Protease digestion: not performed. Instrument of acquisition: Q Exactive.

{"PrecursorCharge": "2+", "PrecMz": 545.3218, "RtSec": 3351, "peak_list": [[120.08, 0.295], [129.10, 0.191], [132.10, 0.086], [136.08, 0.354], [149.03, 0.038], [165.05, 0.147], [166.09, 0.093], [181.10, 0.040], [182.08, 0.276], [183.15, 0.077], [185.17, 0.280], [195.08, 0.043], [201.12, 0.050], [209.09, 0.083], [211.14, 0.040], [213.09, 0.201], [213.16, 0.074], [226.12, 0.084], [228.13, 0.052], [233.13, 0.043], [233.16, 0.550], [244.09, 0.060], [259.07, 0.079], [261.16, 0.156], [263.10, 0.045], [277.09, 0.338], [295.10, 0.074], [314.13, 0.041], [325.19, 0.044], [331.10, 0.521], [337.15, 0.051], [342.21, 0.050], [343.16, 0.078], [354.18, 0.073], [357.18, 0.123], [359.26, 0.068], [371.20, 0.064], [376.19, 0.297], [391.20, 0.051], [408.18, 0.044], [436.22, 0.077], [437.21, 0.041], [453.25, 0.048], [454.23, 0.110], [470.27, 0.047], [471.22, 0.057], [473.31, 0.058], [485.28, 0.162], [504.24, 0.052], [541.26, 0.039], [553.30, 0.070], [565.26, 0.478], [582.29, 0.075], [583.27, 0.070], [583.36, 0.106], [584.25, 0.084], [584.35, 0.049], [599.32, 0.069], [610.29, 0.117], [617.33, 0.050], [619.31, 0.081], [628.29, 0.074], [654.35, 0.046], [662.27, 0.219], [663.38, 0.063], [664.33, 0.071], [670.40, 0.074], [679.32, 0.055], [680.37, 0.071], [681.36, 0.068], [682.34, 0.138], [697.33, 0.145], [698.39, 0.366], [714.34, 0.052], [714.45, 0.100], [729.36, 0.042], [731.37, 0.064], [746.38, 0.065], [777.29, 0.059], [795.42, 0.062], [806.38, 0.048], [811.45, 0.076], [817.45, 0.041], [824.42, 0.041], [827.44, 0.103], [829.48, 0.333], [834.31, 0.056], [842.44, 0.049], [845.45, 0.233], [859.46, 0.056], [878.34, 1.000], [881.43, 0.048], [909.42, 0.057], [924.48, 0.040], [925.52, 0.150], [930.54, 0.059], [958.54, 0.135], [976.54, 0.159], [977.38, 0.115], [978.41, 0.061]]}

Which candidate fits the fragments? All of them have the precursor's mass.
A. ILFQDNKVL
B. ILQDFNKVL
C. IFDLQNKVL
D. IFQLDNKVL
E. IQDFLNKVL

Best fit: C

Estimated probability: 99%
Fragment ions: 233.16 -> a2, 829.48 -> y7, 376.19 -> b3, 976.54 -> y8, 261.16 -> b2, 958.54 -> b8, 357.18 -> int. DLQ, 714.45 -> y6, 132.10 -> y1, 213.16 -> y2-H2O, 599.32 -> b5-H2O, 359.26 -> y3, 731.37 -> b6, 371.20 -> int. QNK, 930.54 -> a8, 473.31 -> y4, 471.22 -> int. DLQN, 859.46 -> b7, 504.24 -> int. FDLQ, 714.34 -> b6-NH3, 342.21 -> int. NKV, 617.33 -> b5, 842.44 -> b7-NH3, 584.35 -> y5-NH3, 470.27 -> int. QNKV